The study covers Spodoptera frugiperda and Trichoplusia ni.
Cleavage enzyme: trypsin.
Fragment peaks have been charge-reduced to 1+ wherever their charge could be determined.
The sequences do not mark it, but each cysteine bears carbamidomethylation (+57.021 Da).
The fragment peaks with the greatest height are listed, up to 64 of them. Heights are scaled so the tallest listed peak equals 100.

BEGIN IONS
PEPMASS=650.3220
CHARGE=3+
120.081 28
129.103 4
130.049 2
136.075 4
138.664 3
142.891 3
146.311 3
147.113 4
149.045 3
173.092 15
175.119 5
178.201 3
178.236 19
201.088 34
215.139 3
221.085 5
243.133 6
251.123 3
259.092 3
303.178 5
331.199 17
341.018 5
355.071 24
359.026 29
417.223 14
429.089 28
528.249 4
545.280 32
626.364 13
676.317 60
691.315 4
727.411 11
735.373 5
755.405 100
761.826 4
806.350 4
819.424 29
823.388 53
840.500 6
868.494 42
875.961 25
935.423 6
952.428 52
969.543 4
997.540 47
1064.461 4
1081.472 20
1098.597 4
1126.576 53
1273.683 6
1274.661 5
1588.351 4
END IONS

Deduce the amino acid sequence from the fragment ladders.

Neutral mass 1947.944 Da (precursor m/z 650.3220, 3+).

In the y series, reading runs from the C-terminus and begins at water plus a proton (19.018):
y1 175.119: +156.101 = R
y2 303.178: +128.059 = Q
y3 417.223: +114.045 = N
y4 545.280: +128.057 = Q
y5 676.317: +131.037 = M
y6 823.388: +147.071 = F
y7 952.428: +129.040 = E
y8 1081.472: +129.044 = E
Delta (MH+ - last y): 867.48 = an unassigned stretch

b ions in order from the N-terminus, measured from a proton (1.007):
b ion 626.364: +625.357 = an unassigned stretch
b ion 755.405: +129.041 = E
b ion 868.494: +113.089 = L/I
b ion 997.540: +129.046 = E
b ion 1126.576: +129.036 = E

So far the sequence reads <625.357>ELEEFMQNQR, with masses in place of the unread parts. I and L are not distinguished.

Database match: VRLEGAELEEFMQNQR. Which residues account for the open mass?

VRLEGA weighs 625.355, for the gap of 625.357.
Total: 1947.947 Da calculated, 1947.944 Da from the precursor.

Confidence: secure, 99%
Peak annotations:
b2-NH3++	120.081
int. AE-CO	173.092
y1	175.119
int. AE	201.088
int. LE-CO	215.139
int. LE	243.133
int. EE	259.092
y2	303.178
y3	417.223
y4-NH3	528.249
y4	545.280
b6	626.364
y5	676.317
a7	727.411
b7	755.405
y6-NH3	806.350
y6	823.388
a8	840.500
b8	868.494
y7	952.428
a9	969.543
b9	997.540
y8-NH3	1064.461
y8	1081.472
b10	1126.576